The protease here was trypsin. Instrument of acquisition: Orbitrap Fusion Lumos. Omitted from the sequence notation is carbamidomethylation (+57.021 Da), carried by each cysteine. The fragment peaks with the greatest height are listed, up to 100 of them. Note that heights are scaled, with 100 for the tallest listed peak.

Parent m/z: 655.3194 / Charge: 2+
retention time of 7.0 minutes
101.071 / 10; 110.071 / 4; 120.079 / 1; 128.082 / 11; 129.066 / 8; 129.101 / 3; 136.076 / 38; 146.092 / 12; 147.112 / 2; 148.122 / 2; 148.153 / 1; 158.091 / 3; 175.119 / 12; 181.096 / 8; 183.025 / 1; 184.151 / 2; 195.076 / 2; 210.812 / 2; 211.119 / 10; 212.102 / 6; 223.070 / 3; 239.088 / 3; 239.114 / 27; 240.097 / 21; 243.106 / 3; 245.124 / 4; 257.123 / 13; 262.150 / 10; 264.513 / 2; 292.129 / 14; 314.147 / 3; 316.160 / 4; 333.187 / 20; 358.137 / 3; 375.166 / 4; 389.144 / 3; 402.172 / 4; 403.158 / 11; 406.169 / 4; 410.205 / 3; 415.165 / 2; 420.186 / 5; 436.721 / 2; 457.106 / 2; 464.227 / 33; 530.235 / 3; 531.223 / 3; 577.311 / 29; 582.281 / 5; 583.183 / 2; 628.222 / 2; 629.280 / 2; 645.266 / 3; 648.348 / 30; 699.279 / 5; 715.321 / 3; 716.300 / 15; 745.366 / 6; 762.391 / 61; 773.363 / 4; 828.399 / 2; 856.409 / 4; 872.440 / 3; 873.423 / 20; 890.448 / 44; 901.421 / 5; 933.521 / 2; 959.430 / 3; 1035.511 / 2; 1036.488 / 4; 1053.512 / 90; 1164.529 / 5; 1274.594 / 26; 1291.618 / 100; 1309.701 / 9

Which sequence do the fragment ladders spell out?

Neutral mass 1308.624 Da (precursor m/z 655.3194, 2+).

Reading the y ions from the C-terminus, with water plus a proton (19.018) as the start:
y1 175.119: +156.101 = R
y2 262.150: +87.031 = S
y3 333.187: +71.037 = A
y4 464.227: +131.040 = M
y5 577.311: +113.084 = L/I
y6 648.348: +71.037 = A
y7 762.391: +114.043 = N
y8 890.448: +128.057 = Q
y9 1053.512: +163.064 = Y
Subtract the last y ion from the whole peptide (MH+): 256.12 = a gap consistent with Q + Q

For the b series, read from the N-terminus and start from a proton (1.007):
b2 257.123: +256.116 = a gap consistent with Q + Q
b3 420.186: +163.063 = Y

Sequence with mass gaps: <gap 256.116>YQNALMASR. Read L as L or I.

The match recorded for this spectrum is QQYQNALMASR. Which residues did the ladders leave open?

QQ weighs 256.117, for the gap of 256.116.
Total: 1308.624 Da calculated, 1308.624 Da from the precursor.

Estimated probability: 0.99
Interpreted peaks: a1 101.07, imm(Y) 136.08, y1-NH3 158.09, y1 175.12, b2-H2O 239.11, b2-NH3 240.10, int QN 243.11, y2-NH3 245.12, b2 257.12, y2 262.15, int QY 292.13, int QNA 314.15, y3-NH3 316.16, y3 333.19, b3-H2O 402.17, b3-NH3 403.16, int YQN 406.17, b3 420.19, y8-H2O++ 436.72, y4 464.23, b4-H2O 530.24, b4-NH3 531.22, y5 577.31, y10-H2O++ 582.28, b5-NH3 645.27, y6 648.35, b6-NH3 716.30, y7-NH3 745.37, y7 762.39, b7-H2O 828.40, y8-H2O 872.44, y8-NH3 873.42, y8 890.45, b8-H2O 959.43, y9-NH3 1036.49, y9 1053.51